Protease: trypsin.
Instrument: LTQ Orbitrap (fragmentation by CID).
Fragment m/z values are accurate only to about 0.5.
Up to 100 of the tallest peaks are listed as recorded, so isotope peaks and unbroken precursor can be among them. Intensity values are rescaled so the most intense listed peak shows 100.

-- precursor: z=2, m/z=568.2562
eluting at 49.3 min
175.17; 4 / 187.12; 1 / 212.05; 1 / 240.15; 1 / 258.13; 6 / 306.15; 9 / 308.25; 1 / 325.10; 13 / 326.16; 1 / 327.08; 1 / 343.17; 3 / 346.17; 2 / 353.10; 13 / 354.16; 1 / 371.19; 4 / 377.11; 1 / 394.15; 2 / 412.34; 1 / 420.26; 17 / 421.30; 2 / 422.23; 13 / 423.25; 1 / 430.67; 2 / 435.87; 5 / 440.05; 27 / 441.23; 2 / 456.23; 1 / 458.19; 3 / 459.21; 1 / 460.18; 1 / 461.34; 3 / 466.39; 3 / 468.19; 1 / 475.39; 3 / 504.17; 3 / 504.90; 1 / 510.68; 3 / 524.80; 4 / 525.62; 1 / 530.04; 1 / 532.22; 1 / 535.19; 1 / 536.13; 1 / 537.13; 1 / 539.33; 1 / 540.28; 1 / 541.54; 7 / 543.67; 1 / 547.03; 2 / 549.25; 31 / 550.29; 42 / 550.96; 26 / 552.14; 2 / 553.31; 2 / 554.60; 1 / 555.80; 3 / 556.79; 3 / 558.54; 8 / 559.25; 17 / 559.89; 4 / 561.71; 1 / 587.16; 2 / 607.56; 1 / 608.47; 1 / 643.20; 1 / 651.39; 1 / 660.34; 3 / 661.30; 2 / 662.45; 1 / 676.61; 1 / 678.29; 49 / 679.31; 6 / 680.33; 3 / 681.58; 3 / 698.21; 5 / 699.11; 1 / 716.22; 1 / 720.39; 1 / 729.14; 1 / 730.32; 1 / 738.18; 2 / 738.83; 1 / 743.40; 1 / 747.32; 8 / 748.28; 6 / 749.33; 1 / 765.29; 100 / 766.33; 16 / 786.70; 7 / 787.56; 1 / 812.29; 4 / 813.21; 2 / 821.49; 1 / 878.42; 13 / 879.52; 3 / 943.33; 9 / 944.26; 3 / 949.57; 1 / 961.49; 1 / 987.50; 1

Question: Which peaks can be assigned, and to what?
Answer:
| m/z | ion |
|---|---|
| 175.17 | y(1) |
| 306.15 | y(2) |
| 420.26 | y(3) |
| 549.25 | y(4) |
| 678.29 | y(5) |
| 765.29 | y(6) |
| 878.42 | y(7) |
| 475.39 | y(8)²⁺ |
| 258.13 | b(3) |
| 371.19 | b(4) |
| 458.19 | b(5) |
| 660.34 | y(5)-H2O |
| 747.32 | y(6)-H2O |
| 353.10 | b(4)-H2O |
| 698.21 | b(7)-H2O |
| 812.29 | b(8)-H2O |
| 943.33 | b(9)-H2O |
| 343.17 | a(4) |
| 354.16 | b(4)-H2O+i |
| 421.30 | y(3)+i |
| 459.21 | b(5)+i |
| 679.31 | y(5)+i |
| 699.11 | b(7)-H2O+i |
| 766.33 | y(6)+i |
| 813.21 | b(8)-H2O+i |
| 879.52 | y(7)+i |
| 944.26 | b(9)-H2O+i |

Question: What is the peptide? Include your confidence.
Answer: EGALSEENMR
How sure: 0.99
Alternatives: nothing close

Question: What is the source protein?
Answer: Pre-tRNA nuclear export protein (KIW84_010203, A0A9D5BB72, Pisum sativum), residues 733 to 742; it is shared, with other genes numbering 2.

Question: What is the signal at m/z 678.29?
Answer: What appears at m/z 678.29 is y(5), namely the last 5 residues (EENMR), charge 1+.